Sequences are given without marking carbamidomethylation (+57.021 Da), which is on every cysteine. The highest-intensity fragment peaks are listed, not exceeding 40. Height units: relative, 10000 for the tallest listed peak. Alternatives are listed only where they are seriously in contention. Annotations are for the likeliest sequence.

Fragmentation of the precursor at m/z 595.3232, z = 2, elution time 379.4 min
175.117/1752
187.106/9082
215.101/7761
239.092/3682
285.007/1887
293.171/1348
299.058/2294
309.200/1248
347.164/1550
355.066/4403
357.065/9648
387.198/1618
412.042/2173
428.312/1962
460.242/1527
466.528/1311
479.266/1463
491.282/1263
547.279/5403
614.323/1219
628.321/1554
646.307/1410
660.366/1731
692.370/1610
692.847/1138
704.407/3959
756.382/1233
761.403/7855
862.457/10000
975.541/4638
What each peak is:
y1 175.117
y3 347.164
y4 460.242
y5 547.279
y6 660.366
y7 761.403
y8 862.457
y9 975.541
b2 215.101
y9-H2O^2+ 479.266
a2 187.106
Peptide: DVLTTLSLGDR
Confidence in the match: 99%
Next best: none found
Modifications: none; Precursor mass error: -2.7 ppm; Intensity explained: 54%; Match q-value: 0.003; From protein: Collagen alpha-2(VI) chain (COL6A2, P12110); Position in protein: 983-993; Taxon: Homo sapiens; Measured neutral mass: 1188.632 Da; Specificity: one end was not made by the enzyme

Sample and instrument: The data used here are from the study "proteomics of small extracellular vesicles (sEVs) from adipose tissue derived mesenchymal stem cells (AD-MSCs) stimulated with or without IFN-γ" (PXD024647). The sample material stems from Homo sapiens. Experimental condition: strain: adipose tissue-derived mesenchymal stem cells (passage 4); material: small extracellular vesicles from culture supernatant; treatment: interferon gamma pre-conditioning; medium: serum-free advanced DMEM with GlutaMAX; time: 48 h conditioning; extract: ultracentrifugation-enriched small extracellular vesicles, tryptic digest. enzyme=trypsin. Measured on Q Exactive HF.